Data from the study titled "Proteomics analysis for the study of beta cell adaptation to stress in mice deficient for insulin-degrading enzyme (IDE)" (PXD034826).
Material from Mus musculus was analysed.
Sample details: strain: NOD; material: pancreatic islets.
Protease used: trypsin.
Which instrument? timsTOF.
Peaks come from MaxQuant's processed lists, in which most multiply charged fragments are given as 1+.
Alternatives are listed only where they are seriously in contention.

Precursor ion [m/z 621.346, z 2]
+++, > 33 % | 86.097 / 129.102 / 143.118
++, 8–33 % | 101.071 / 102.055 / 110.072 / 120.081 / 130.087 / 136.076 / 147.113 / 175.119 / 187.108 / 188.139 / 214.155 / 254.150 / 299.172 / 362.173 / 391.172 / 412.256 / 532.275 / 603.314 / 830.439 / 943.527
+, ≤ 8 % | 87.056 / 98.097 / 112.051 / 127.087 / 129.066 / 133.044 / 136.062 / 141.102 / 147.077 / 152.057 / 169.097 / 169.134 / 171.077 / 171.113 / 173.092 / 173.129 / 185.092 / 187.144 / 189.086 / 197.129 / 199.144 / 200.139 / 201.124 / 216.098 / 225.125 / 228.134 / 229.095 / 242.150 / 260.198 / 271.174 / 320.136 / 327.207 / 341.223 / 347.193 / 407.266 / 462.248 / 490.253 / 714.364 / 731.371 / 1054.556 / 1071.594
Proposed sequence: [+57.0215]-LQLVQAGQAEK
Confidence in the match: probable, 90%
Calculated mass: 1240.6776 Da
Explained intensity: 58%
Bonds covered: 8 of 10
Precursor neutral mass: 1240.677 Da
Order not shown by the fragments: G7-Q8, A9-E10
Matched peaks: 86.097 imm. L/I | 101.071 imm. Q | 102.055 imm. E | 129.066 internal AG | 129.102 y1-H2O | 130.087 y1-NH3 | 143.118 a1 | 147.113 y1 | 171.113 b1 | 200.139 internal VQ-CO | 214.155 internal QL-CO | 228.134 internal VQ | 242.150 internal QL | 271.174 a2 | 299.172 b2 | 347.193 y3 | 412.256 b3 | 532.275 y5 | 603.314 y6 | 731.371 y7 | 830.439 y8 | 943.527 y9 | 1054.556 y10-NH3 | 1071.594 y10